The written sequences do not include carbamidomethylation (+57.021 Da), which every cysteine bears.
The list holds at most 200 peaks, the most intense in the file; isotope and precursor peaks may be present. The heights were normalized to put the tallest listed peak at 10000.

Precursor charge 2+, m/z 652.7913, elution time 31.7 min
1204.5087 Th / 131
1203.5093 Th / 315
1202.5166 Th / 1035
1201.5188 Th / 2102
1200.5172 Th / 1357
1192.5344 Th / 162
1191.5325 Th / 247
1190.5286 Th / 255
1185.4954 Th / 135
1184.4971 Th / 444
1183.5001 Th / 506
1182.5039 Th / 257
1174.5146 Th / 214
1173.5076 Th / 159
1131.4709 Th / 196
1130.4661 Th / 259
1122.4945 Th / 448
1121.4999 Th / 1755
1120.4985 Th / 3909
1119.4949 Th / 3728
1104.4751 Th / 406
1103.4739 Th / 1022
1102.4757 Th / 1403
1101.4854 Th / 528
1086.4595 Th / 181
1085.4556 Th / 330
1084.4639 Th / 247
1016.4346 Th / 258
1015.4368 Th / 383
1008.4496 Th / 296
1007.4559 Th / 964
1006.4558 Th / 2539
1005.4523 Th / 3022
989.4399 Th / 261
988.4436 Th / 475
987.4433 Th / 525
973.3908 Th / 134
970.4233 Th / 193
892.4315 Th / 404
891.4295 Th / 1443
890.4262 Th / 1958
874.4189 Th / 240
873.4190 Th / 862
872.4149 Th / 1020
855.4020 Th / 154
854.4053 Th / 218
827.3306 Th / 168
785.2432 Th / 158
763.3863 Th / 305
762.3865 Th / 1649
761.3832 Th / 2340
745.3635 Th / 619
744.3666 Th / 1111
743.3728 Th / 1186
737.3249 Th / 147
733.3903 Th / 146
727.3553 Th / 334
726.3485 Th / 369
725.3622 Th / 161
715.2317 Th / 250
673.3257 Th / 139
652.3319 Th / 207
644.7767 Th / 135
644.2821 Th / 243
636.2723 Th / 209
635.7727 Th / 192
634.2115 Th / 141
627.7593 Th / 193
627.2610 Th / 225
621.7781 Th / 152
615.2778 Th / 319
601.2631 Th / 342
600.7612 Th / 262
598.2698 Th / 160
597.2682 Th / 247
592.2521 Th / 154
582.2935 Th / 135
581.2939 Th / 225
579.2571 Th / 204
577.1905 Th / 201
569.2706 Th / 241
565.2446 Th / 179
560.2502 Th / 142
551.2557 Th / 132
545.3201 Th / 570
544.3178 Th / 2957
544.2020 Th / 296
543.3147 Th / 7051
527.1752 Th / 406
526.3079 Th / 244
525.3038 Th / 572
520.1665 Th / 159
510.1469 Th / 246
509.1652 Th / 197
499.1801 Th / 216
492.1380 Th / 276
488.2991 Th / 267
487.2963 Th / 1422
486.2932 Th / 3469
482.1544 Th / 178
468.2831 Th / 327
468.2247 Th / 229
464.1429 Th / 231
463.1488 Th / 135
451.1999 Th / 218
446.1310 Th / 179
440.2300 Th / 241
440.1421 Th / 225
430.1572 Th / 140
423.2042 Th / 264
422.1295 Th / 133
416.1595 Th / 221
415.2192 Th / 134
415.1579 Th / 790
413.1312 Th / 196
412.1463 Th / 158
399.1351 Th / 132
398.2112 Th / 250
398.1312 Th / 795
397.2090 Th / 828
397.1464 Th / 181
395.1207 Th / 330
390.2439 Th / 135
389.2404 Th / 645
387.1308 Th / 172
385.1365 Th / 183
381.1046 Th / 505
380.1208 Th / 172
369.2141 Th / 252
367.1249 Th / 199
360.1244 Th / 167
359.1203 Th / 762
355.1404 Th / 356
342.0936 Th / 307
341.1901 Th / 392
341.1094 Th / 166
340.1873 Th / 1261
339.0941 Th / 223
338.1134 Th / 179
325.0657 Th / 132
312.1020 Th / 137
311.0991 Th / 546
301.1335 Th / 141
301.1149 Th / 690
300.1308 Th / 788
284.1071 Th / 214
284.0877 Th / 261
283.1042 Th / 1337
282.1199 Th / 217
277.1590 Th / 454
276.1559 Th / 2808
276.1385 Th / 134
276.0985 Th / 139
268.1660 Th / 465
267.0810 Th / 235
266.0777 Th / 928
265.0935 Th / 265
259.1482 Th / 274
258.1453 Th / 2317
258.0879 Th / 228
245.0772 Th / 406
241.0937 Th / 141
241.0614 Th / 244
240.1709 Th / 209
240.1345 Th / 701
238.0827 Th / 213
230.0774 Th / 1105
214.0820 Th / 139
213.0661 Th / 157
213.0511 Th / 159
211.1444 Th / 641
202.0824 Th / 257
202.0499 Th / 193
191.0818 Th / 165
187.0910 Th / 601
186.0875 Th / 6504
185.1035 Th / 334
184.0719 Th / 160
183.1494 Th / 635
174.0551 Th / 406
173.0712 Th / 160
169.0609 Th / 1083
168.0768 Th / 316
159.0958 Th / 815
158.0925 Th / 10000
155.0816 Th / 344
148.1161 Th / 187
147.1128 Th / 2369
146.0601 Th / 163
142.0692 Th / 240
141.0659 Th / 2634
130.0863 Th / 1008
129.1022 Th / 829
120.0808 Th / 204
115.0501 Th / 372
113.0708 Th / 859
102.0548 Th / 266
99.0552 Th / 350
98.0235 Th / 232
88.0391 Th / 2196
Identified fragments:
imm D	88.0391
imm E	102.0548
y1-H2O+	129.1022
y1-NH3+	130.0863
y1+	147.1128
y1+ iso1	148.1161
internal GP	155.0816
a2+	158.0925
a2+ iso1	159.0958
b2-H2O+	168.0768
b2-NH3+	169.0609
internal PL-CO	183.1494
b2+	186.0875
b2+ iso1	187.0910
internal ND-CO	202.0824
internal PL	211.1444
internal ND	230.0774
internal DE	245.0772
y2-H2O+	258.1453
y2-H2O+ iso1	259.1482
internal GPL	268.1660
internal W(+31.99)G	276.0985
y2+	276.1559
y2+ iso1	277.1590
b3-H2O+	282.1199
b3-NH3+	283.1042
b3-NH3+ iso1	284.1071
b3+	300.1308
internal AND	301.1149
b3+ iso1	301.1335
internal PLE	340.1873
internal NDE-H2O	341.1094
internal PLE iso1	341.1901
internal NDE	359.1203
internal NDE iso1	360.1244
y3+	389.2404
y3+ iso1	390.2439
b4-H2O+	397.1464
internal GPLE	397.2090
b4-NH3+	398.1312
internal GPLE iso1	398.2112
b4-NH3+ iso1	399.1351
b4+	415.1579
b4+ iso1	416.1595
internal ANDE	430.1572
internal DEW(+31.99)	463.1488
y4-H2O+	468.2831
y4+	486.2932
y4+ iso1	487.2963
y4+ iso2	488.2991
internal DEW(+31.99)G	520.1665
y5-H2O+	525.3038
y5-H2O+ iso1	526.3079
b5-NH3+	527.1752
y5+	543.3147
b5+	544.2020
y5+ iso1	544.3178
y5+ iso2	545.3201
y9++	560.2502
internal NDEW(+31.99)	577.1905
precursor-NH3++	644.2821
y6-H2O+	743.3728
y6+	761.3832
y6+ iso1	762.3865
y6+ iso2	763.3863
y7-H2O+	872.4149
y7-H2O+ iso1	873.4190
y7-H2O+ iso2	874.4189
y7+	890.4262
y7+ iso1	891.4295
y7+ iso2	892.4315
y8-H2O+	987.4433
y8-H2O+ iso1	988.4436
y8-H2O+ iso2	989.4399
y8+	1005.4523
y8+ iso1	1006.4558
y8+ iso2	1007.4559
y9-H2O+	1101.4854
y9-NH3+	1102.4757
y9-NH3+ iso1	1103.4739
y9-NH3+ iso2	1104.4751
y9+	1119.4949
y9+ iso1	1120.4985
y9+ iso2	1121.4999
y9+ iso3	1122.4945
y10-NH3+	1173.5076
y10-NH3+ iso1	1174.5146
y10+	1190.5286
y10+ iso1	1191.5325
y10+ iso2	1192.5344
First choice: NANDEW(+31.99)GPLEK (high)
Calculated mass: 1303.5681 Da | Intensity explained: 74% | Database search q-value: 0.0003 | Observed mass: 1303.568 Da | Residues whose order the peaks leave open: none

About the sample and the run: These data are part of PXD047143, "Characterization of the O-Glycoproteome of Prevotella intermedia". This sample is of Prevotella intermedia ATCC 25611 = DSM 20706 origin. Recorded for this sample: strain: ATCC 25611. Protease used: trypsin. MS instrument: Orbitrap Fusion Lumos.